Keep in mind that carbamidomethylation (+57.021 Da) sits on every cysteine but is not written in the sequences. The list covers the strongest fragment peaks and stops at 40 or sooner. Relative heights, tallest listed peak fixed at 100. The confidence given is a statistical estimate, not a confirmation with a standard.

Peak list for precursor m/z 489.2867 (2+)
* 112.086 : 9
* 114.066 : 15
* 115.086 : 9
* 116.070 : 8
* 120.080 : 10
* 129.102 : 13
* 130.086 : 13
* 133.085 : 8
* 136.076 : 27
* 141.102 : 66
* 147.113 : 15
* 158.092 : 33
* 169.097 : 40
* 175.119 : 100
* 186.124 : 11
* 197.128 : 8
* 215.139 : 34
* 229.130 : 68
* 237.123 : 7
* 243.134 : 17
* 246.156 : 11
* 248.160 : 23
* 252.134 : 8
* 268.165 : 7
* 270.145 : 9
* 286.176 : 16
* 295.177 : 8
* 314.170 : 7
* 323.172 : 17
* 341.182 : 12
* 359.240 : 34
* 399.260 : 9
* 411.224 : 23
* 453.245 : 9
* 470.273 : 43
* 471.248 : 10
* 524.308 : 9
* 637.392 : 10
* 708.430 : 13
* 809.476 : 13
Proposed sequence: (+26.02)-AATALIYTK
Assignment confidence: 0.85
Mods: an acetaldehyde adduct on the N-terminus; Monoisotopic mass: 976.5593 Da; Share of listed intensity explained: 43%; Cleavages seen: 7 of 8; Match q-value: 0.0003; Stretches of unproven order: A1-A2
Annotation:
a(2)	141.102
b(2)	169.097
imm Y	136.076
y(2)	248.160
y(3)	411.224
b(4)-H2O	323.172
internal TAL	286.176
y(1)	147.113
y(1)-H2O	129.102
y(6)	708.430
y(7)	809.476
y(1)-NH3	130.086
b(4)	341.182
y(5)	637.392
b(3)	270.145
internal TALI	399.260
y(4)	524.308
b(3)-H2O	252.134
internal TAL-H2O	268.165

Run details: Proteolytic enzyme: trypsin. The instrument was Q Exactive.